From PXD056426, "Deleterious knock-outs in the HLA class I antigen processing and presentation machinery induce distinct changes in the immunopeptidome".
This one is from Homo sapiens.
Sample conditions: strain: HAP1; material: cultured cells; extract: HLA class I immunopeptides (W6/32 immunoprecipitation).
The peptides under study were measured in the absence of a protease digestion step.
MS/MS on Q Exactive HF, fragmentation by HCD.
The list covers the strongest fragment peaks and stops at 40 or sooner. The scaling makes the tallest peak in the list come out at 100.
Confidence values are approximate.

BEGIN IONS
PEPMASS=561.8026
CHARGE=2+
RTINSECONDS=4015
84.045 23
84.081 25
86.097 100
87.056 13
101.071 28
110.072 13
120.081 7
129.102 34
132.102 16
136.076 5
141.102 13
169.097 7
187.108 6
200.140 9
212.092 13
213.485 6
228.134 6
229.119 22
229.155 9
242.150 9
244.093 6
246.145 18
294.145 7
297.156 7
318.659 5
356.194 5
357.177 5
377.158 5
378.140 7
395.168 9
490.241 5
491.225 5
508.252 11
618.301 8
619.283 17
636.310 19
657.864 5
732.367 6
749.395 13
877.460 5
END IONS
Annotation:
84.045  imm. E-H2O
86.097  imm. L/I
87.056  imm. N
101.071  a1
110.072  imm. H
132.102  y1
228.134  y2-H2O
229.119  y2-NH3
242.150  internal-LQ
246.145  y2
318.659  b5++
356.194  y3-H2O
357.177  y3-NH3
377.158  b3-H2O
378.140  b3-NH3
395.168  b3
490.241  b4-H2O
491.225  b4-NH3
508.252  b4
618.301  b5-H2O
619.283  b5-NH3
636.310  b5
732.367  b6-NH3
749.395  b6
877.460  b7
Peptide matches:
#1 QEHLQLQNL | secure
PTMs: none
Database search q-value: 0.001
Protein: Clathrin heavy chain 1 (CLTC, Q00610)
Measured neutral mass: 1121.591 Da
Residues the ladder does not order: Q1-H3